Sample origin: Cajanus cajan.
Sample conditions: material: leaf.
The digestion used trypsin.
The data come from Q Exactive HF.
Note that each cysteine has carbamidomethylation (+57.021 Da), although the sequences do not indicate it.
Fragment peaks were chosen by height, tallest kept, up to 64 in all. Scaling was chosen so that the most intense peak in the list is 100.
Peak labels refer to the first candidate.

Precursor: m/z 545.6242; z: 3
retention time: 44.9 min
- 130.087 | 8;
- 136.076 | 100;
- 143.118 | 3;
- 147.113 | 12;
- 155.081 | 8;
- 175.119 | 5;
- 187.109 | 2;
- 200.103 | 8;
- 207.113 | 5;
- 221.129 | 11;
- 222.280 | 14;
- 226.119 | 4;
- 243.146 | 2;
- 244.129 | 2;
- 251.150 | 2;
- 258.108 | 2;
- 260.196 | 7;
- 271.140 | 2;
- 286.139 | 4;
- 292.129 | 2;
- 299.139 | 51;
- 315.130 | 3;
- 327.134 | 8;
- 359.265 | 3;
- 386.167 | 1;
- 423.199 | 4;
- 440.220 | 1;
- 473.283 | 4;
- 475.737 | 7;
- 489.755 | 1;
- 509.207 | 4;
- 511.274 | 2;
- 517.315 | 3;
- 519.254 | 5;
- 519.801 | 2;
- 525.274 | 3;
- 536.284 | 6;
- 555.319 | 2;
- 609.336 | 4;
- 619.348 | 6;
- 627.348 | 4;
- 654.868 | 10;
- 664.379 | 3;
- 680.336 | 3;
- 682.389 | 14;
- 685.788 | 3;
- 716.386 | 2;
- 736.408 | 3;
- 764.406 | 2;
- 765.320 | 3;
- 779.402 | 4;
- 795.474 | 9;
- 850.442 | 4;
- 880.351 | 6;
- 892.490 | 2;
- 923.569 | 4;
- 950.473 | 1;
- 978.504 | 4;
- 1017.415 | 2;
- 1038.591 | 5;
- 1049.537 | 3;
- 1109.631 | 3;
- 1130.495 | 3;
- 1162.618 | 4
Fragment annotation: 147.113 -> y(1) | 260.196 -> y(2) | 359.265 -> y(3) | 682.389 -> y(6) | 795.474 -> y(7) | 923.569 -> y(8) | 1038.591 -> y(9) | 519.801 -> y(9)(2+) | 1109.631 -> y(10) | 555.319 -> y(10)(2+) | 619.348 -> y(12)(2+) | 654.868 -> y(13)(2+) | 327.134 -> b(2) | 130.087 -> y(1)-NH3 | 664.379 -> y(6)-H2O | 299.139 -> a(2) | 200.103 -> internal AGA | 244.129 -> internal DK | 251.150 -> internal IH | 258.108 -> internal AAD | 271.140 -> internal AGAA | 286.139 -> internal GEV | 292.129 -> internal YAG | 315.130 -> internal GAAD | 423.199 -> internal HGEV | 136.076 -> immonium Y
Suggested sequence: YYAGAADKIHGEVLK
How sure: 0.99
Elemental formula: C75H115N19O22
Calculated monoisotopic mass: 1633.8464 Da
Share of listed intensity explained: 65%
Cleavages seen: 10 of 14
Precursor neutral mass: 1633.851 Da